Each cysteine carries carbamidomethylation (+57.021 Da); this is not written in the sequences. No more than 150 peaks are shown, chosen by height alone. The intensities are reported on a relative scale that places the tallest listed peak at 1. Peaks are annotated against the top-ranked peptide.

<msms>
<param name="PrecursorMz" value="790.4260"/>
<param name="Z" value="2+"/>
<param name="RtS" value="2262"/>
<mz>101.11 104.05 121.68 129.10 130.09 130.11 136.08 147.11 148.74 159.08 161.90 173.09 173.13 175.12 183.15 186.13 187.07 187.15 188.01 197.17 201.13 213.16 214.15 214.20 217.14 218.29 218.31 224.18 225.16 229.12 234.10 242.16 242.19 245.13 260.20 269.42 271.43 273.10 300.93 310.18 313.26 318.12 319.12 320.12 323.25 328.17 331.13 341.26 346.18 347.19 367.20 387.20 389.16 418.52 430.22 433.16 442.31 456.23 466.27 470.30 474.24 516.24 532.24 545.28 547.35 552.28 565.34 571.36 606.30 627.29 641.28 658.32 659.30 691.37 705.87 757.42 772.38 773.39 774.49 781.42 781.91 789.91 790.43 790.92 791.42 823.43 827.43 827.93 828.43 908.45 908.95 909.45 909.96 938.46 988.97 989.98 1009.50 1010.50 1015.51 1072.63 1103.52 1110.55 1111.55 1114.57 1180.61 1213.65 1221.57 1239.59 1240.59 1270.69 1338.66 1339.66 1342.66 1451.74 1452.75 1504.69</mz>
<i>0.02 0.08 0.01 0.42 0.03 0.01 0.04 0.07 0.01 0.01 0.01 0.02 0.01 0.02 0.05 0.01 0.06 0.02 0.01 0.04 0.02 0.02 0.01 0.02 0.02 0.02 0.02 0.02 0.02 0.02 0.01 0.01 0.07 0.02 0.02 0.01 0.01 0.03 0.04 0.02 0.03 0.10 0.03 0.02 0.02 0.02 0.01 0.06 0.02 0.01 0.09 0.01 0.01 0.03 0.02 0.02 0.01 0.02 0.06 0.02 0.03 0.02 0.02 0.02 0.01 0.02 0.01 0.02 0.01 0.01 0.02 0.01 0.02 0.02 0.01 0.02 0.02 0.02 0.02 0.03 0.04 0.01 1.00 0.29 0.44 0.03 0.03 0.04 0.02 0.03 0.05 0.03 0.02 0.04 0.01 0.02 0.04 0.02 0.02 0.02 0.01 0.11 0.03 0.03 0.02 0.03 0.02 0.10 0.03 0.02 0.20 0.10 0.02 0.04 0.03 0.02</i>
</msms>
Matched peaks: y1 +K = 147.11; y2 +Y = 310.18; y3 +G = 367.20; y4 +V = 466.27; y5 +V = 565.34; y7 +EE = 823.43; y8 +D = 938.46; y9 +A = 1009.50; y10 +T = 1110.55; y11 +E = 1239.59; y12 +V = 1338.66; y13 +I = 1451.74; b2 +KI = 242.19; b3 +V = 341.26; b4 +E = 470.30; b5 +T = 571.36; b7 +AD = 757.42; b9 +EE = 1015.51; b10 +V = 1114.57; b11 +V = 1213.65; b12 +G = 1270.69; y1-H2O = 129.10; y1-NH3 = 130.09; y11-H2O = 1221.57; b2-H2O = 224.18; b2-NH3 = 225.16; b3-H2O = 323.25; a1 = 101.11; a2 = 214.20; a3 = 313.26; a4 = 442.31; prec-H2O++ = 781.42; prec-NH3++ = 781.91; prec++ = 790.43; AD-CO internal = 159.08; TA internal = 173.09; AD internal = 187.07; VE-CO internal = 201.13; IV internal = 213.16; VE internal = 229.12; imm(Y) = 136.08; y1-H2O isotope = 130.11; prec++ isotope = 790.92; prec++ 2nd isotope = 791.42; y10 isotope = 1111.55; y11 isotope = 1240.59; y12 isotope = 1339.66; y13 isotope = 1452.75
Peptide candidates:
1. KIVETADEEVVGYK	0.99
Mods: none
Theoretical neutral mass: 1578.8141 Da
Mass error: +14.8 ppm
Source protein: Uncharacterized protein (RAK27_04780, A0AAW9JR22)
Position in protein: 149-162
Observed mass: 1578.837 Da
Order not shown by the fragments: none

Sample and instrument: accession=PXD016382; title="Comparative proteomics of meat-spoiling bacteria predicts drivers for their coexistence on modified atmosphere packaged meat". Conditions of this sample: material: bacterial cells; medium: meat simulation medium; time: exponential growth phase. Digestion enzyme: trypsin. The instrument in this experiment was Q Exactive HF-X; ions were fragmented by HCD.